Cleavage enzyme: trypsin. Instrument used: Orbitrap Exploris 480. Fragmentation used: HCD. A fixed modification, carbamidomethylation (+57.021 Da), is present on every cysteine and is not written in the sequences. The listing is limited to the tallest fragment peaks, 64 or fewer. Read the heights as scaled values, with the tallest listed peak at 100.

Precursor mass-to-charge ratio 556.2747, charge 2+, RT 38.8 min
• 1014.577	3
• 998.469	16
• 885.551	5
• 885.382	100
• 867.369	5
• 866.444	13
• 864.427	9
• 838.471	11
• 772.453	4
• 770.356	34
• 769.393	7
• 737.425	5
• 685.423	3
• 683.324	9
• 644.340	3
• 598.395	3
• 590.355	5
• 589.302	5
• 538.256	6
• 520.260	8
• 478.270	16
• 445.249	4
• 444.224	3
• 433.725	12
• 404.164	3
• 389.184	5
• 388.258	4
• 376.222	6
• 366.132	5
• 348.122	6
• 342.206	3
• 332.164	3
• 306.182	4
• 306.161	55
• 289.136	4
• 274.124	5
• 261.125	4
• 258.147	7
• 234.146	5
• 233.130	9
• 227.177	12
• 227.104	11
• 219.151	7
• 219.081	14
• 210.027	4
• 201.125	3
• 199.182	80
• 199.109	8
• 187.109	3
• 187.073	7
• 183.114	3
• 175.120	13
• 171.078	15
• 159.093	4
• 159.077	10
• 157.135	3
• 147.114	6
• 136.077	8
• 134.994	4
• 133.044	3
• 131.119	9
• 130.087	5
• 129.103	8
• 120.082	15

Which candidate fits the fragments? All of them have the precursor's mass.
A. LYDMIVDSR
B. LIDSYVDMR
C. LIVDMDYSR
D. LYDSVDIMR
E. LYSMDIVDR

B, i.e. LIDSYVDMR. Ion matches (b and y): 2 for A, 9 for B, 4 for C, 3 for D and 2 for E.

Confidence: very strong, 99%
Fragment ions: 136.077 Y immonium, 175.120 y1, 199.182 a2, 227.177 b2, 289.136 y2-NH3, 306.161 y2, 342.206 b3, 348.122 DSY-H2O internal, 366.132 DSY internal, 404.164 y3-NH3, 520.260 y4, 683.324 y5, 770.356 y6, 867.369 y7-H2O, 885.382 y7, 998.469 y8